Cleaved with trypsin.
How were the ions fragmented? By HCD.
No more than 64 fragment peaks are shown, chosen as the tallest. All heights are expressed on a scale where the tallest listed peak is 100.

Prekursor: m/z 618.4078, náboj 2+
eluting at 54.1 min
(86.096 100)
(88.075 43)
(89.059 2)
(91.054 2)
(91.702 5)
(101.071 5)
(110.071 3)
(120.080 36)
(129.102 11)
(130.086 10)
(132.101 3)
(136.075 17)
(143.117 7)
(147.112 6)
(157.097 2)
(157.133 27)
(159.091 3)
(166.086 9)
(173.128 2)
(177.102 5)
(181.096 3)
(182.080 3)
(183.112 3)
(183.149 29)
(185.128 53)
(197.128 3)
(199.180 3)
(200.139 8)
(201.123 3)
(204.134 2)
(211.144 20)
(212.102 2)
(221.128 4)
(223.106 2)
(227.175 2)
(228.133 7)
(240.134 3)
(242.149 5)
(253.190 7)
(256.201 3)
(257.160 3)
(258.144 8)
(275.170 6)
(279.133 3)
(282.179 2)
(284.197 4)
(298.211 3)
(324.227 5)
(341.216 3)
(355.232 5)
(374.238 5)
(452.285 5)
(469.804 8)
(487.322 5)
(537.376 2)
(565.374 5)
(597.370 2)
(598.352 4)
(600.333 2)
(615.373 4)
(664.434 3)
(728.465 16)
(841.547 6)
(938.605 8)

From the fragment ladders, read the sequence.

With m/z 618.4078 and charge 2+, the precursor has a neutral mass of 1234.801 Da.

y fragments, read from the C-terminus, starting with one water and one proton (19.018):
y1 147.112: +128.094 = K
y2 275.170: +128.058 = Q
y3 374.238: +99.068 = V
y4 487.322: +113.084 = L/I
y6 728.465: +241.143 = a gap consistent with L/I + Q
y7 841.547: +113.082 = L/I
y8 938.605: +97.058 = P
Whole peptide (MH+) minus the last y ion: 297.20 = a stretch that the mass alone does not identify

b series, read from the N-terminus, beginning at a proton (1.007):
b2 185.128: +184.121 = a gap consistent with A + L/I
b3 298.211: +113.083 = L/I

What the steps support is <gap 184.121>LPL<gap 241.143>LVQK; they leave the rest open. Leu and Ile weigh the same, so both are written L.

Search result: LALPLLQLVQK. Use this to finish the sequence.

LA weighs 184.121, for the gap of 184.121.
LQ weighs 241.143, for the gap of 241.143.
Calculated mass 1234.801 Da; observed 1234.801 Da.

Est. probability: 0.99
Annotation: y1 +K (147.112), y2 +Q (275.170), y3 +V (374.238), y4 +L (487.322), y6 +LQ (728.465), y7 +L (841.547), y8 +P (938.605), y8^2 (469.804), b2 +LA (185.128), b3 +L (298.211), y1-H2O (129.102), y1-NH3 (130.086), y2-H2O (257.160), y2-NH3 (258.144), y5-NH3 (598.352), a2 (157.133), internal LP-CO (183.149), internal LL-CO (199.180), internal VQ-CO (200.139), internal LP (211.144), internal LL (227.175), internal VQ (228.133), internal LQ (242.149), internal ALP (282.179), internal LPL (324.227), internal QLV (341.216), internal LLQ (355.232), internal PLLQ (452.285), internal PLLQLV (664.434), imm. L/I (86.096), imm. Q (101.071)